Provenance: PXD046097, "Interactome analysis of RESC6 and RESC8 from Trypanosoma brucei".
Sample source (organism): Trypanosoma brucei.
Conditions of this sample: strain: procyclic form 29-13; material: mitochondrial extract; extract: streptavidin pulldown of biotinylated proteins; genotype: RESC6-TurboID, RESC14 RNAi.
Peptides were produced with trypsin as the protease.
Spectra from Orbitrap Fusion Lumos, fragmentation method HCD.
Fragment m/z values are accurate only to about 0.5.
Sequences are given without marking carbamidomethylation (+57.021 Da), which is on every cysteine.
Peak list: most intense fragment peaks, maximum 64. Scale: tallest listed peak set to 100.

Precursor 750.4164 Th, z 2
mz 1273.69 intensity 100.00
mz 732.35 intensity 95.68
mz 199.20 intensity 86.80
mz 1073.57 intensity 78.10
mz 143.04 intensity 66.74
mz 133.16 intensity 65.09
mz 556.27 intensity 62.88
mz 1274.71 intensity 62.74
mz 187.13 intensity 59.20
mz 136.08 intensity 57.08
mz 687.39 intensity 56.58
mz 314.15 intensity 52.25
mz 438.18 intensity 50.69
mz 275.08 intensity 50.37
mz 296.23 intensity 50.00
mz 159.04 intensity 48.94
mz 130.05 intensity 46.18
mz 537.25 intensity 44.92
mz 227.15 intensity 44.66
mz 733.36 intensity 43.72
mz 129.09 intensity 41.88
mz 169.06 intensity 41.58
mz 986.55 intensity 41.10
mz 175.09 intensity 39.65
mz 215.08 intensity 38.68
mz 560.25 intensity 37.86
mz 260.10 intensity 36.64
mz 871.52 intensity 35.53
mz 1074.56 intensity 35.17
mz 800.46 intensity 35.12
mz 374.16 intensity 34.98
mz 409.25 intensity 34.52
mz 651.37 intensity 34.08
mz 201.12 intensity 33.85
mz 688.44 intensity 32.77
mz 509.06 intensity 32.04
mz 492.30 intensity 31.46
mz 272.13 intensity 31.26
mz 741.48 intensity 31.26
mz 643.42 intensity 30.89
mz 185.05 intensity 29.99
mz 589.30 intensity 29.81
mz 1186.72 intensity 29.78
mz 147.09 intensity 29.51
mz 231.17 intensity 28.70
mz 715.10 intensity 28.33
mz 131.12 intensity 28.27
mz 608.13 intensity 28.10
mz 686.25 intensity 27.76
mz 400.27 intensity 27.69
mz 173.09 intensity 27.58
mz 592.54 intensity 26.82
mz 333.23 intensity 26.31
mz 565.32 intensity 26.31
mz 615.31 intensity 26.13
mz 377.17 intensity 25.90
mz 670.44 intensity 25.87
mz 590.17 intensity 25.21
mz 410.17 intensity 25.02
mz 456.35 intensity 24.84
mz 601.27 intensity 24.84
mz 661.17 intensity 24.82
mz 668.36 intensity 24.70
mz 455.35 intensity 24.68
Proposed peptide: IISLSDALMGVQPR
Est. probability: 99%
Lower-ranked matches: n/a
Modifications: none
Formula: C65H114N18O20S
Calculated mass: 1498.8177 Da
Bond coverage: 11 of 13
From protein: Gamma carbonic dehydratase (Tb11.02.5070, Q384U9)
Protein positions: 46-59
Protein's organism: Trypanosoma brucei
Order taken from the database: G10-V11
Ions assigned: 175.09 = y1 | 199.20 = a2 | 227.15 = b2 | 272.13 = y2 | 296.23 = b3-H2O | 314.15 = b3 | 400.27 = y3 | 409.25 = b4-H2O | 537.25 = y10^2+ | 556.27 = y5 | 601.27 = a6 | 687.39 = y6 | 688.44 = y6 isotope | 741.48 = prec-H2O^2+ | 800.46 = y7 | 871.52 = y8 | 986.55 = y9 | 1073.57 = y10 | 1074.56 = y10 isotope | 1186.72 = y11 | 1273.69 = y12 | 1274.71 = y12 isotope